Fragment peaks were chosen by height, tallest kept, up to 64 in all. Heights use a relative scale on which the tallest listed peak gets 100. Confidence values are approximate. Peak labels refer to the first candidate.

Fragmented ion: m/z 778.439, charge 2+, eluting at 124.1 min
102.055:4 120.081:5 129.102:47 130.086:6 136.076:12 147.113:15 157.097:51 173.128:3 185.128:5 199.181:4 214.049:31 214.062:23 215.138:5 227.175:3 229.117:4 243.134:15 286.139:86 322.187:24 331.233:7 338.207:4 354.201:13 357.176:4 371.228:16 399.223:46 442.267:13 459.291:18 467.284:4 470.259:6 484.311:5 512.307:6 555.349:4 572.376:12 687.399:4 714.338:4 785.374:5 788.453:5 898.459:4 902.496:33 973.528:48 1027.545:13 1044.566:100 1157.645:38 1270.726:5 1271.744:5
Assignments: 147.113 [y1+], 331.233 [y3+], 459.291 [y4+], 572.376 [y5+], 687.399 [y6+], 788.453 [y7+], 902.496 [y8+], 973.528 [y9+], 1044.566 [y10+], 1157.645 [y11+], 1270.726 [y12+], 157.097 [b2+], 286.139 [b3+], 399.223 [b4+], 512.307 [b5+], 130.086 [y1-NH3+], 442.267 [y4-NH3+], 555.349 [y5-NH3+], 1027.545 [y10-NH3+], 129.102 [a2+], 371.228 [a4+], 484.311 [a5+], 185.128 [internal IA], 199.181 [internal LI-CO], 215.138 [internal EL-CO], 227.175 [internal LI], 229.117 [internal VE], 243.134 [internal EL], 357.176 [internal DIQ], 102.055 [immonium E]
Call: GVELIAANTDIQALK
How sure: 99%
Molecular formula: C68H118N18O23
Calculated monoisotopic mass: 1554.8617 Da
Cleavages seen: 12 of 14
Protein: Cell division protein FtsZ (ftsZ, B9L9R7)
Residues: 39-53
Observed mass: 1554.863 Da

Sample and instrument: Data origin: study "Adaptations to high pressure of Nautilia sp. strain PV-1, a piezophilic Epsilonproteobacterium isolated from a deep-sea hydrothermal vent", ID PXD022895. Species of origin: Nautilia sp. PV-1. Sample conditions: strain: PV-1; material: cells; genome: NZ_CP026530. Proteins were proteolysed with trypsin. Mass spectrometer used: Q Exactive HF.